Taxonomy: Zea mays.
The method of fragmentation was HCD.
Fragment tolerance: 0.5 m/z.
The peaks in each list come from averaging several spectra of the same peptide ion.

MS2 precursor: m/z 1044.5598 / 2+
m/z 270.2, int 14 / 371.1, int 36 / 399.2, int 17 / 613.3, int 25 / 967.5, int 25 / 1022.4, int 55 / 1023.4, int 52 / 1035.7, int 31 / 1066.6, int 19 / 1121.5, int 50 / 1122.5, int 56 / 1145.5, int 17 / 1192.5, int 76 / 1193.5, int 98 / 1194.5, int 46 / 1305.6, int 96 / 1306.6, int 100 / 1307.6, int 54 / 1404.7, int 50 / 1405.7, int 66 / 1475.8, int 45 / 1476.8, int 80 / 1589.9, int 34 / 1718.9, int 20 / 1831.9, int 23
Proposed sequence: KQ[+0.9840]LELAVLAVFNSWESPR
Conf.: fairly confident, 90%
Modified residues: deamidation on Q2
Explained intensity: 43%
Organism: Zea mays
Residues the ladder does not order: K1-L3, E4-L5, F11-R18
Identified fragments: 1022.4 [y8], 1121.5 [y9], 1192.5 [y10], 1305.6 [y11], 1404.7 [y12], 1475.8 [y13], 371.1 [b3], 613.3 [b5], 967.5 [b9], 1066.6 [b10], 1035.7 [precursor-H2O++]